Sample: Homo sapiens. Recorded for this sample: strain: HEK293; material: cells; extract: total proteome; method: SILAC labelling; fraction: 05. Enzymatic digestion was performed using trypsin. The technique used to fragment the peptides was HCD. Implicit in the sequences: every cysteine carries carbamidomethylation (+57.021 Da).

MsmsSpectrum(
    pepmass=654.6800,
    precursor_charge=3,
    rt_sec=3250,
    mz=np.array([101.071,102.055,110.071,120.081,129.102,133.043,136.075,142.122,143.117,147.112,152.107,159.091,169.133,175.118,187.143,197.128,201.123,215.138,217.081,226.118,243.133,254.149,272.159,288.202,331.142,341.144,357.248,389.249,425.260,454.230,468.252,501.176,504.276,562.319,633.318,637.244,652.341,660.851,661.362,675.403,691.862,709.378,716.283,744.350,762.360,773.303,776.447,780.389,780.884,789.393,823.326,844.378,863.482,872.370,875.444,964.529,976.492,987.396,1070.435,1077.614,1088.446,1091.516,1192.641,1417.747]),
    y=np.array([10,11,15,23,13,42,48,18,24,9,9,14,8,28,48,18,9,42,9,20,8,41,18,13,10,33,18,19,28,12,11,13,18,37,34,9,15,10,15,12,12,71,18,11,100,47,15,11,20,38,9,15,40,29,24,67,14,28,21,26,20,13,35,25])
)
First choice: LTGICPQDITSTLHHLR
Conf.: 0.99
Alternatives: none close
Mods: only the fixed ones | Elemental formula: C84H140N26O26S | Intensity explained: 54% | Cleavages seen: 15 of 16 | Protein match: Histone acetyltransferase KAT6A (KAT6A, Q92794) | Location: 719-735 | Organism: Homo sapiens | Neutral mass: 1961.018 Da | Residues the ladder does not order: L1-T2
Fragment matches:
* 101.071 = imm. Q
* 110.071 = imm. H
* 133.043 = imm. C(cam)
* 175.118 = y1
* 187.143 = a2
* 197.128 = b2-H2O
* 215.138 = b2
* 226.118 = int. PQ
* 254.149 = b3-H2O
* 272.159 = b3
* 288.202 = y2
* 331.142 = int. GIC
* 341.144 = int. PQD
* 425.260 = y3
* 454.230 = int. PQDI
* 501.176 = int. CPQD
* 562.319 = y4
* 652.341 = y11-NH3++
* 660.851 = y11++
* 675.403 = y5
* 709.378 = y12++
* 776.447 = y6
* 780.389 = y13-H2O++
* 780.884 = y13-NH3++
* 789.393 = y13++
* 863.482 = y7
* 964.529 = y8
* 1077.614 = y9
* 1192.641 = y10
* 1417.747 = y12